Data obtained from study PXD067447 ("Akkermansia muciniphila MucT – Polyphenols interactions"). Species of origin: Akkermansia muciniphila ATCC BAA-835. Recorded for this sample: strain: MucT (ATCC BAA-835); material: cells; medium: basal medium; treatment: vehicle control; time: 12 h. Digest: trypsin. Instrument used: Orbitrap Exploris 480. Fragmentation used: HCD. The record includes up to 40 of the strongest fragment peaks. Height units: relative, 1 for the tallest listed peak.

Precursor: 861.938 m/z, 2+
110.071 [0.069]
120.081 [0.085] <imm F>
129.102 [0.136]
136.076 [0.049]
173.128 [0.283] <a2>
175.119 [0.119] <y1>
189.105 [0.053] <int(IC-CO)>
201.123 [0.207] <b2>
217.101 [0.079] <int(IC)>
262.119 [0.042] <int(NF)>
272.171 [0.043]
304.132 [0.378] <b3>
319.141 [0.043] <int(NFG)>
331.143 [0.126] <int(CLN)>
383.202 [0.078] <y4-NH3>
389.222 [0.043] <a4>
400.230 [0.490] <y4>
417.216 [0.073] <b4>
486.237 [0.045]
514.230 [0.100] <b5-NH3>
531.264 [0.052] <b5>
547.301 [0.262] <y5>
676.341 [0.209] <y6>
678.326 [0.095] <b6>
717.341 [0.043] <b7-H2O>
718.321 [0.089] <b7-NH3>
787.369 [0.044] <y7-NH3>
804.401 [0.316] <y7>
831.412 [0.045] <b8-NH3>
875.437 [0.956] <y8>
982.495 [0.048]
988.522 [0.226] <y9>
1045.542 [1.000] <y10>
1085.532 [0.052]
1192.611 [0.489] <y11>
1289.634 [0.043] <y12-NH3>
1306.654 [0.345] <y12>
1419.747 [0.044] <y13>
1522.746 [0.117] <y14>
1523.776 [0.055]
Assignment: SICLNFGIAQEFPGAR (prob. 0.99)
PTMs: none
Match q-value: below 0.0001
Organism: Akkermansia muciniphila
Stretches of unproven order: S1-I2, P13-A15